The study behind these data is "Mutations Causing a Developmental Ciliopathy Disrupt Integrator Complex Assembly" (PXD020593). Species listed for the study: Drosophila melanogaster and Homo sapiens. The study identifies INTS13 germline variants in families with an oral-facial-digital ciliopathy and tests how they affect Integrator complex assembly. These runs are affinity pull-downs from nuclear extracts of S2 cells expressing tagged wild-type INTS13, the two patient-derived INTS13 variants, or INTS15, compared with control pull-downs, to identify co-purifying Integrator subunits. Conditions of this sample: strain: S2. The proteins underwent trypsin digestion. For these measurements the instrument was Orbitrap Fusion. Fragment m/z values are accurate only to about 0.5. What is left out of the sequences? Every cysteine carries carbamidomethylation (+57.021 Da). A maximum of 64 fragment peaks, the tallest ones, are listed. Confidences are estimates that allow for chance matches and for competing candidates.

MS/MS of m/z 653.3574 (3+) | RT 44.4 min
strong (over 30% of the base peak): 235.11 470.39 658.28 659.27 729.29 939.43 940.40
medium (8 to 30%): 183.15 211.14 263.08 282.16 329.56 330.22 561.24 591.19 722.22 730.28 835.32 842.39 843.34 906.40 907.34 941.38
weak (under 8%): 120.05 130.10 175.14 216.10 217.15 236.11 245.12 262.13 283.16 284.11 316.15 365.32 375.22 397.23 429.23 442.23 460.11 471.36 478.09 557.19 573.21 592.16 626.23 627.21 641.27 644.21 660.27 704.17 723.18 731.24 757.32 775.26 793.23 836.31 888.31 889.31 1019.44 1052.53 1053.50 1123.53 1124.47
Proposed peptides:
#1 DFSQLMLALPLAPWISR (99%)
Molecular formula: C92H144N22O23S
Theoretical neutral mass: 1957.0495 Da
Mass error: +0.4 ppm
Intensity explained: 75%
Cleavages seen: 14 of 16
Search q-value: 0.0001
Protein: Integrator complex subunit 10 (IntS10, Q9VZM7)
Protein's organism: Drosophila melanogaster
Precursor neutral mass: 1957.050 Da
Order taken from the database: D1-F2, S3-Q4
Peak identities: y1 175.14 | y2 262.13 | y3 375.22 | y4 561.24 | y5 658.28 | y5^2 329.56 | y6 729.29 | y6^2 365.32 | y7 842.39 | y8 939.43 | y8^2 470.39 | y9 1052.53 | y10 1123.53 | b2 263.08 | b4 478.09 | b5 591.19 | b6 722.22 | b7 835.32 | b8 906.40 | b9 1019.44 | y5-NH3 641.27 | b4-H2O 460.11 | b5-H2O 573.21 | b6-H2O 704.17 | b8-H2O 888.31 | a2 235.11 | immonium F 120.05 | b5 iso1 592.16 | y5 iso1 659.27 | b6 iso1 723.18 | y6 iso1 730.28 | b7 iso1 836.31 | y7 iso1 843.34 | y8 iso1 940.40 | y9 iso1 1053.50 | y10 iso1 1124.47